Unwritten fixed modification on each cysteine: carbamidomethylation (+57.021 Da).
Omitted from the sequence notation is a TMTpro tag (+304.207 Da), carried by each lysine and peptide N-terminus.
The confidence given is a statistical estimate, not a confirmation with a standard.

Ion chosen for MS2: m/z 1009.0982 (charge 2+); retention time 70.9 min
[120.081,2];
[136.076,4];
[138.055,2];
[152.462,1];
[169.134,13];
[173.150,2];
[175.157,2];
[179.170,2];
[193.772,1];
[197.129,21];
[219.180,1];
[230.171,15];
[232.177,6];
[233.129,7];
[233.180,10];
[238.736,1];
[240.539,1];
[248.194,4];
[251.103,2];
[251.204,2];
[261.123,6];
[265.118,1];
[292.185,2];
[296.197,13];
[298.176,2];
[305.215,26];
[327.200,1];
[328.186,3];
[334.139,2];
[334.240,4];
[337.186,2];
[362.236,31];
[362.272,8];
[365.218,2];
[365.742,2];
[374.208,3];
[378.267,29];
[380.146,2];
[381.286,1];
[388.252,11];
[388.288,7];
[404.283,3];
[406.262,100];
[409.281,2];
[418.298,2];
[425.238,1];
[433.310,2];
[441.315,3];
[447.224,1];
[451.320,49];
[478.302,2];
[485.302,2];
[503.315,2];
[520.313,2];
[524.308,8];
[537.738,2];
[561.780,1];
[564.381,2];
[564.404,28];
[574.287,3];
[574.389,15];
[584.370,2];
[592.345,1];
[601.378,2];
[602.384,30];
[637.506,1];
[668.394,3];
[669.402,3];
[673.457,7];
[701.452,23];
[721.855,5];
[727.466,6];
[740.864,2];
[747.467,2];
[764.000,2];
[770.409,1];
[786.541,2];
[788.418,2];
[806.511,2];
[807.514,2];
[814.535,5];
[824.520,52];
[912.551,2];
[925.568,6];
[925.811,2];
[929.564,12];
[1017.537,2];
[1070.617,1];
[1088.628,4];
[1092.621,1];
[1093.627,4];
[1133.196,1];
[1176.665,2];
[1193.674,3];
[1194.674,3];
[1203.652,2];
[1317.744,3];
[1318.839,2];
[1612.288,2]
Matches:
1) TPVVIDYTPYLK - 0.99
Mods: only the fixed ones | Formula: C84[13C]14H155N15[15N]4O25 | Calculated monoisotopic mass: 2016.1793 Da | Precursor mass error: +1.3 ppm | Bond coverage: 11 of 11 | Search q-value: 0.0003 | Order taken from the database: none
Fragment annotation: y1+ at 451.320; y2+ at 564.404; y3+ at 727.466; y4+ at 824.520; y5+ at 925.568; y6+ at 1088.628; y7+ at 1203.652; b1+ at 406.262; b2+ at 503.315; b3+ at 602.384; b4+ at 701.452; b5+ at 814.535; b6+ at 929.564; b7+ at 1092.621; b8+ at 1193.674; y1-H2O+ at 433.310; y4-H2O+ at 806.511; y6-H2O+ at 1070.617; b2-H2O+ at 485.302; b3-H2O+ at 584.370; a1+ at 378.267; a3+ at 574.389; a4+ at 673.457; a5+ at 786.541; internal-PV-CO at 169.134; internal-PV at 197.129; internal-PY-CO at 233.129; internal-PY at 261.123; internal-YT at 265.118; internal-PVV at 296.197; internal-VID at 328.186; internal-PYL at 374.208; internal-DYT at 380.146; internal-PVVI at 409.281; internal-PVVID at 524.308; Y immonium at 136.076; intact tag at 305.215; y4-H2O+ isotope at 807.514; b8+ isotope at 1194.674

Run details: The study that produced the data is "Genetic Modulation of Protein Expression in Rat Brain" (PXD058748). Sample from Rattus norvegicus. Conditions of this sample: material: whole brain. Peptides were generated by digestion with trypsin. Acquisition: HCD on Orbitrap Fusion.